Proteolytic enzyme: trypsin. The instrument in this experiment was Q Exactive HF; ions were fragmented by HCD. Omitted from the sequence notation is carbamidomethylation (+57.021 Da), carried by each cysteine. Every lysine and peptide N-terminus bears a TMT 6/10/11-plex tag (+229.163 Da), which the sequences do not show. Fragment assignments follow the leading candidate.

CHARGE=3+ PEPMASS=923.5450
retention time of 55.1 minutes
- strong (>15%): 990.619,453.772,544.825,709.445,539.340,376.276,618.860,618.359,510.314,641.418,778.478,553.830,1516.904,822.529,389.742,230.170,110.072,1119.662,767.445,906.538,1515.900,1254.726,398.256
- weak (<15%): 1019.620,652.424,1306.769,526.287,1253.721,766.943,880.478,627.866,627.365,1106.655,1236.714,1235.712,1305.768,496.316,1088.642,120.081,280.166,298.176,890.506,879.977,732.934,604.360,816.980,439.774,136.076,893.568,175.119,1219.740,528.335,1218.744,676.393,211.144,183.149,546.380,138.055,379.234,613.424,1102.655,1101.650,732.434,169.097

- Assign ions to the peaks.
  {"110.072": "imm(H)", "120.081": "imm(F)", "136.076": "imm(Y)", "169.097": "internal PA", "183.149": "internal PL-CO", "211.144": "internal PL", "230.170": "whole tag", "280.166": "internal PLS-H2O", "298.176": "internal PLS", "376.276": "y1", "389.742": "b6++", "453.772": "b7++", "510.314": "b8++", "526.287": "internal PLSVE", "528.335": "b4", "539.340": "y2", "544.825": "b9-H2O++", "553.830": "b9++", "613.424": "a5", "618.359": "b10-H2O++", "618.860": "b10-H2O++ 13C", "627.365": "b10++", "627.866": "b10++ 13C", "641.418": "b5", "652.424": "y3", "709.445": "y4", "732.434": "b12++", "732.934": "b12++ 13C", "766.943": "b13-H2O++", "767.445": "b13-H2O++ 13C", "778.478": "b6", "822.529": "y5", "893.568": "y6", "906.538": "b7", "990.619": "y7", "1019.620": "b8", "1088.642": "b9-H2O", "1101.650": "y8-H2O", "1102.655": "y8-H2O 13C", "1106.655": "b9", "1119.662": "y8", "1235.712": "b10-H2O", "1236.714": "b10-H2O 13C", "1253.721": "b10", "1254.726": "b10 13C", "1305.768": "y10", "1306.769": "y10 13C", "1515.900": "y12", "1516.904": "y12 13C"}

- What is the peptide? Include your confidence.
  {"LAGGLHQLSFPLSVEPALGIYK": "99%"}

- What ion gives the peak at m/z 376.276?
  The signal at m/z 376.276 corresponds to y1, namely the last residue (K), charge 1+.

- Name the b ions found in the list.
  b4, b5, b6, b7, b8, b9, b10 and b12.